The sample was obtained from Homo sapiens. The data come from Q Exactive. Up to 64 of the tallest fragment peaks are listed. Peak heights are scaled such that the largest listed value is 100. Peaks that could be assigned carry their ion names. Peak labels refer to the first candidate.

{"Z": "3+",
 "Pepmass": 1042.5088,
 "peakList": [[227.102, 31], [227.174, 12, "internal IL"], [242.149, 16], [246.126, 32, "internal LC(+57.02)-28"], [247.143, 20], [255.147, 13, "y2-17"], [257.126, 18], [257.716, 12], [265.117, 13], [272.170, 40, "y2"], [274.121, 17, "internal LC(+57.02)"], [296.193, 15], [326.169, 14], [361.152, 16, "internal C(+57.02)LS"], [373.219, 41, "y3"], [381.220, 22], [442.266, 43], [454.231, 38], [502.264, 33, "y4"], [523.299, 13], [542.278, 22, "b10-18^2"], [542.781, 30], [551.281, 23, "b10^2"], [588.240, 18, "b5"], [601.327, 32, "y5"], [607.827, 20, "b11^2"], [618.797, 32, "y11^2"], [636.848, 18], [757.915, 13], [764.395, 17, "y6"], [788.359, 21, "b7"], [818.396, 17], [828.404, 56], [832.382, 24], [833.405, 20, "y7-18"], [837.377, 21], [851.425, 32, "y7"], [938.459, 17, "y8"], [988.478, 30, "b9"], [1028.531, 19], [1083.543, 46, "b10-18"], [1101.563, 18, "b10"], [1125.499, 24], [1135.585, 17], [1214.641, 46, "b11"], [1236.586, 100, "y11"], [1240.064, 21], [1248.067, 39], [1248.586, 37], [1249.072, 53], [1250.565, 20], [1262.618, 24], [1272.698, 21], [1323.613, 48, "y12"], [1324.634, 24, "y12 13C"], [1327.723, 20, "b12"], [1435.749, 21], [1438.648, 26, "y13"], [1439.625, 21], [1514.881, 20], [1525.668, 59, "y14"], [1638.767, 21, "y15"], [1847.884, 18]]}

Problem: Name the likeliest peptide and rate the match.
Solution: TDAHYSILSLLLC(+57.02)LSDSPSNSSYVETPR, 0.99

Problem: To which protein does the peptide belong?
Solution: Gamma-tubulin complex component 5 (TUBGCP5, Q96RT8), residues 104 to 131.

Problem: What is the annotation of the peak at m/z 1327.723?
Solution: m/z 1327.723 is due to b12, that is, the first 12 residues (TDAHYSILSLLL), charge 1+.

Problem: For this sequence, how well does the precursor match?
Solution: Theory gives m/z 1042.5080; the error is then +0.7 ppm.